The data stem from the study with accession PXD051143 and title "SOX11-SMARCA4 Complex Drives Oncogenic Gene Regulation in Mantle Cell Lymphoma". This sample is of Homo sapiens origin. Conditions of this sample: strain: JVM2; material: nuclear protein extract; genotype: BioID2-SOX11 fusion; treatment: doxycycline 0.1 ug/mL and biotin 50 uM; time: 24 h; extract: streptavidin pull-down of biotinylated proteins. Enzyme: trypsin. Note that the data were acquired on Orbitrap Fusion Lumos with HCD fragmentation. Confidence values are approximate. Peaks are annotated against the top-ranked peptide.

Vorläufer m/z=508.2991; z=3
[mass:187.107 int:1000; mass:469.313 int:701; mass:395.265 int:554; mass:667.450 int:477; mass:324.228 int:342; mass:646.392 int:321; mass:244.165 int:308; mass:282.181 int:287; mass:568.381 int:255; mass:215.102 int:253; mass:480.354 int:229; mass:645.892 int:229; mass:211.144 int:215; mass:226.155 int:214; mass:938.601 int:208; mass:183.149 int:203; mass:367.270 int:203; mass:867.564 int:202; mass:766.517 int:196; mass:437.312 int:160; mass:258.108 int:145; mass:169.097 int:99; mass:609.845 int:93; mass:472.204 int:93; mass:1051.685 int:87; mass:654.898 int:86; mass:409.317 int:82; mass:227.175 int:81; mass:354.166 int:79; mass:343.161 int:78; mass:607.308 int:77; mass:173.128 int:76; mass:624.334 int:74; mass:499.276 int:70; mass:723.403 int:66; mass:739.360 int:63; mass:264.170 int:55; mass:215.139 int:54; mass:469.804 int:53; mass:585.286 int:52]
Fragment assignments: a2 = 187.107 | b2 = 215.102 | y2-H2O = 226.155 | y2 = 244.165 | internal QE = 258.108 | b3 = 343.161 | internal VVVP = 395.265 | y4 = 469.313 | y9++ = 469.804 | b4 = 472.204 | y5 = 568.381 | b5 = 585.286 | y12-H2O++ = 645.892 | y12-H2O++ isotope = 646.392 | y12++ = 654.898 | y6 = 667.450 | b7-H2O = 739.360 | y7 = 766.517 | y8 = 867.564 | y9 = 938.601 | y10 = 1051.685
Rank 1: DVQEIATVVVPKPK
Certainty: 99%
Could also be: nothing close
Modified residues: none; Molecular formula: C69H119N17O21; Calculated mass: 1521.8766 Da; Error: -0.8 ppm; Explained intensity: 69%; Precursor neutral mass: 1521.875 Da; Order taken from the database: D1-V2, P11-K12, P13-K14